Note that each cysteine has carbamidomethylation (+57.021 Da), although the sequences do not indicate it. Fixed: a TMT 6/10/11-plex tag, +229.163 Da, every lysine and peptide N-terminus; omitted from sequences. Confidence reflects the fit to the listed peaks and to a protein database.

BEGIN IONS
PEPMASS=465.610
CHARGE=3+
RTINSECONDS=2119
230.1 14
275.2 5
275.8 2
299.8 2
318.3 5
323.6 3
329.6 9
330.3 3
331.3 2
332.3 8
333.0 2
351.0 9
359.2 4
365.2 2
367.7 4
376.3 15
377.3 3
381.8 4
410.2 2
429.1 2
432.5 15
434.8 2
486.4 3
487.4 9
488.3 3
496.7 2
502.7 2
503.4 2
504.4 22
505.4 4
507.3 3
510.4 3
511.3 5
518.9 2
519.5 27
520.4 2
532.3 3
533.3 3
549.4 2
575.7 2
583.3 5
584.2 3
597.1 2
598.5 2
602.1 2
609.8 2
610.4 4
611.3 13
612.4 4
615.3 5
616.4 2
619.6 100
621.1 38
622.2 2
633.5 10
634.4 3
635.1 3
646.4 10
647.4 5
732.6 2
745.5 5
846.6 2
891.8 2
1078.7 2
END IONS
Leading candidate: YRNVEQK (prob. 99%)
Chemical formula: C56[13C]8H105N15[15N]2O17
Theoretical neutral mass: 1393.8083 Da
Bond coverage: 5 of 6
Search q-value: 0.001
Peak labels: 332.3 is b3^2, 376.3 is y1, 377.3 is y1 13C, 381.8 is b4^2, 486.4 is y2-H2O, 487.4 is y2-NH3, 488.3 is y2-NH3 13C, 504.4 is y2, 505.4 is y2 13C, 510.4 is b6^2, 532.3 is b2-NH3, 633.5 is y3, 634.4 is y3 13C, 646.4 is b3-NH3, 647.4 is b3-NH3 13C, 732.6 is y4, 846.6 is y5

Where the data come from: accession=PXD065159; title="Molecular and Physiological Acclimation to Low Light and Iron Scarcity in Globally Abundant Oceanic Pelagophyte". Sample species: Pelagomonas calceolata. The sample: strain: CCMP1756; material: cells; medium: Aquil synthetic seawater; mixed conditions: iron replete, deplete and resupply at high and low light, day and night, plus pooled reference; fraction: 10. The peptides result from digestion with trypsin. Fragmentation: CID; instrument: LTQ Orbitrap Velos. Fragment m/z values are accurate only to about 0.5.